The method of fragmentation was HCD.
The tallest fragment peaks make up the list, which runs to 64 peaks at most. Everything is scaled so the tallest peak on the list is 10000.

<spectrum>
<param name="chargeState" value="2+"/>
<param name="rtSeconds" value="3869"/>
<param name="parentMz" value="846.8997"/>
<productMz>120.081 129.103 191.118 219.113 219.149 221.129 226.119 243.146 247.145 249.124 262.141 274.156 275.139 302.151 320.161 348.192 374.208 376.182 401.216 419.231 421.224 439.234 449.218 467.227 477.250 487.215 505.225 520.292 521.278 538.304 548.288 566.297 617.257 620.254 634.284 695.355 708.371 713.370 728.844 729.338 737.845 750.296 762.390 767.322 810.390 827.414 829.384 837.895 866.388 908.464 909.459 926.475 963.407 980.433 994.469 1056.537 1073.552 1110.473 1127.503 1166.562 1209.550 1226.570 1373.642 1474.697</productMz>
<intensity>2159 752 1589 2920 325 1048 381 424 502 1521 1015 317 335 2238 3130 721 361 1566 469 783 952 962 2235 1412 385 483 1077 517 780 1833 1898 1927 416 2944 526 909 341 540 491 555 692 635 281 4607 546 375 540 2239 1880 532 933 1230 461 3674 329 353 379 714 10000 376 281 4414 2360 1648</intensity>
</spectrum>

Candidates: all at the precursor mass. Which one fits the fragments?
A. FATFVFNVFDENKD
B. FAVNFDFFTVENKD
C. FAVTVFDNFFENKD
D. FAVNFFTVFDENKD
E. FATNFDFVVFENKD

FATFVFNVFDENKD (A). Ion types: b and y; matched: 20 for A, 6 for B, 7 for C, 12 for D and 8 for E.

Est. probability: 0.99
Explained peaks: 262.141 y2, 376.182 y3, 505.225 y4, 620.254 y5, 767.322 y6, 866.388 y7, 980.433 y8, 1127.503 y9, 1226.570 y10, 1373.642 y11, 1474.697 y12, 737.845 y12²⁺, 219.113 b2, 320.161 b3, 467.227 b4, 566.297 b5, 713.370 b6, 827.414 b7, 926.475 b8, 1073.552 b9, 487.215 y4-H2O, 750.296 y6-NH3, 963.407 y8-NH3, 1110.473 y9-NH3, 1209.550 y10-NH3, 728.844 y12-H2O²⁺, 729.338 y12-NH3²⁺, 302.151 b3-H2O, 449.218 b4-H2O, 548.288 b5-H2O, 695.355 b6-H2O, 810.390 b7-NH3, 908.464 b8-H2O, 909.459 b8-NH3, 191.118 a2, 439.234 a4, 538.304 a5, 837.895 precursor-H2O²⁺, 219.149 internal FV-CO, 221.129 internal TF-CO, 243.146 internal NK, 247.145 internal FV, 249.124 internal TF, 348.192 internal TFV, 419.231 internal ATFV, 120.081 immonium F